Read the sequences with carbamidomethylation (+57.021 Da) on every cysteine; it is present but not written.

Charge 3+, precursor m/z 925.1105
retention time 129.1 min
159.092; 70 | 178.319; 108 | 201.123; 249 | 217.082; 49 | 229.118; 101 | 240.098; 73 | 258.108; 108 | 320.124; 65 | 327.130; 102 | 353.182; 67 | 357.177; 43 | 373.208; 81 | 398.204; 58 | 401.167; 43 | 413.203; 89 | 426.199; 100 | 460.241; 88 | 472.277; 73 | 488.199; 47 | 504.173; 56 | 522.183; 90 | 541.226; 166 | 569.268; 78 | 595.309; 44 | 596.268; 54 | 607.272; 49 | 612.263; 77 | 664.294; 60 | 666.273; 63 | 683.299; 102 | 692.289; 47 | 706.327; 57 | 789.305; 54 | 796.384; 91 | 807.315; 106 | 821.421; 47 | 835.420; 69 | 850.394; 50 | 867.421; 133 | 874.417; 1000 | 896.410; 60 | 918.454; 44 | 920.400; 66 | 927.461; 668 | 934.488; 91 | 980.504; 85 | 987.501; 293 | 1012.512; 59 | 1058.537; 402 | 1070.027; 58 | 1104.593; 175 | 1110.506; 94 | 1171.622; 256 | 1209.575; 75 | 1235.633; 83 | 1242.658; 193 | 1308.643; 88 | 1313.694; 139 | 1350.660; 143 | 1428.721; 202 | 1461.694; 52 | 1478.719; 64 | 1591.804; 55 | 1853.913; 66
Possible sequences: {"N[Deamidated]ISDGFDGIPDNVDAALALPAHSYSGR": "95%"}
Elemental formula: C120H181N33O43 | Monoisotopic mass: 2772.2991 Da | Error: +3.8 ppm | Backbone bonds with an ion: 16 of 26 | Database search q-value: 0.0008 | Taxon: Homo sapiens | Neutral mass: 2772.310 Da | Stretches of unproven order: N1-I2, S3-G5, P10-D11, N12-V13, P20-A21, S23-R27
Fragment assignments: y8 at 874.417; y18++ at 927.461; y10 at 1058.537; y9 at 987.501; y11 at 1171.622; a2 at 201.123; y14 at 1428.721; y12 at 1242.658; int. PDNVD at 541.226; y13 at 1313.694; int. DAA at 258.108; b8 at 807.315; int. PDN at 327.130; b2 at 229.118; int. PDNV at 426.199; y5 at 569.268; int. PDNVDA at 612.263; y18 at 1853.913; b9 at 920.400; int. DGF at 320.124; y20++ at 1012.512; y21++ at 1070.027; y6 at 706.327; b8-H2O at 789.305; y16++ at 821.421; b5 at 488.199; y18-H2O++ at 918.454; int. VDAA at 357.177

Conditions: This sample is of Homo sapiens origin. Experimental condition: method: Orbitrap Fusion Lumos, trypsin digest, EThcD. The proteins were cleaved with trypsin. Fragmentation mode: HCD.